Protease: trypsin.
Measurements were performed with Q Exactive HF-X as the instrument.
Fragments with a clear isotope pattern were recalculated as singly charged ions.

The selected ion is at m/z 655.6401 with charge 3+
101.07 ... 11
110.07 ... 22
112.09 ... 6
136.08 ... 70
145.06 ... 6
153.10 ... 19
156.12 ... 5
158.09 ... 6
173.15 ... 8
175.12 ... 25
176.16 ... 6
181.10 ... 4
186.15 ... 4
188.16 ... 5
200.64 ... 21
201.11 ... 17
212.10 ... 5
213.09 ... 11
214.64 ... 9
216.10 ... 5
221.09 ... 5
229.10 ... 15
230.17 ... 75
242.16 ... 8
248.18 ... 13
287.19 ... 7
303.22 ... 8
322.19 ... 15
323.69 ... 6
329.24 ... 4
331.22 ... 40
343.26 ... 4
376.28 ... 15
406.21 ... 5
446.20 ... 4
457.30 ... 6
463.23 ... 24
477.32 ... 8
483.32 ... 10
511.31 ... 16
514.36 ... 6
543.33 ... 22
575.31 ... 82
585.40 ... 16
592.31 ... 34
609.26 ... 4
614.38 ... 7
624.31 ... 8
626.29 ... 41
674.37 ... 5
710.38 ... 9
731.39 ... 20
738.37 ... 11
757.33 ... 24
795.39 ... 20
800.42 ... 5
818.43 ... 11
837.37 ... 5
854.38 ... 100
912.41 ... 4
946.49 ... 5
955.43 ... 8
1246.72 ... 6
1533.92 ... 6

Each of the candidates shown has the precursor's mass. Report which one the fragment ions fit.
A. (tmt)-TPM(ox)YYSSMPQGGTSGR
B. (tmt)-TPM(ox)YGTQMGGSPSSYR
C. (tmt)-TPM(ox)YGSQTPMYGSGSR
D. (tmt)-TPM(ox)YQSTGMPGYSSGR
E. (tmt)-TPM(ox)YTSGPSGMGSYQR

Best fit: C
For the b and y ions, the match counts are 4 for A, 5 for B, 11 for C, 7 for D and 4 for E.

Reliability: near certain
Fragment annotation: y8 (854.38); b3 (575.31); whole tag (230.17); imm Y (136.08); y6 (626.29); b1 (331.22); y1 (175.12); y5 (463.23); y7 (757.33); b5-CH4SO (731.39); b5 (795.39); PM-CO internal (201.11); b3-CH4SO (511.31); PM internal (229.10); b4 (738.37); imm Q (101.07); b6-CH4SO (818.43); a4 (710.38); y9 (955.43); a1 (303.22); GS internal (145.06); imm R-NH3 (112.09); y1-NH3 (158.09); b4-CH4SO (674.37); YG internal (221.09); SQ internal (216.10); y4 (406.21); b7-CH4SO (946.49); y5-NH3 (446.20); y6-NH3 (609.26)